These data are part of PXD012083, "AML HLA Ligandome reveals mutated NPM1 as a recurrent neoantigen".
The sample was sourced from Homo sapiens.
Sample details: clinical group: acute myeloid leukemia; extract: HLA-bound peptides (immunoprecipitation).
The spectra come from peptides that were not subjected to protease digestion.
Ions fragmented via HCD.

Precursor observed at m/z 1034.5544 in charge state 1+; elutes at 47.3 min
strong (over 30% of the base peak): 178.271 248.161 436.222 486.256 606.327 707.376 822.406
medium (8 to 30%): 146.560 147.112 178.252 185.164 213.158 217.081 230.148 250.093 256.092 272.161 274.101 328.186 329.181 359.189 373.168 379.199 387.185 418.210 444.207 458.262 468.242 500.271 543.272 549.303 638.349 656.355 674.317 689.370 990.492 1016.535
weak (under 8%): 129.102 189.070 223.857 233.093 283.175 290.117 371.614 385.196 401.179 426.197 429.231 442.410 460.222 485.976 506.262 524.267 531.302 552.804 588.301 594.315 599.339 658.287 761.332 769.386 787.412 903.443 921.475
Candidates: {"IVDTGIGMTK": "50%", "LVDTGIGMTK": "50%"}
Fragment assignments for the first candidate: y1-H2O at 129.102, y1 at 147.112, a2 at 185.164, int. GM at 189.070, b2 at 213.158, int. DT at 217.081, y2-H2O at 230.148, int. MT at 233.093, y2 at 248.161, int. DTG-H2O at 256.092, int. TGI at 272.161, int. DTG at 274.101, int. GMT at 290.117, b3 at 328.186, int. TGIG at 329.181, y3 at 379.199, int. DTGI at 387.185, y4-H2O at 418.210, b4 at 429.231, y4 at 436.222, a5 at 458.262, b5-H2O at 468.242, b5 at 486.256, y5-H2O at 531.302, y5 at 549.303, b6 at 599.339, y6 at 606.327, b7-H2O at 638.349, b7 at 656.355, y7-H2O at 689.370, y7 at 707.376, b8-H2O at 769.386, b8 at 787.412, y8 at 822.406, y9-H2O at 903.443, y9 at 921.475, p-H2O at 1016.535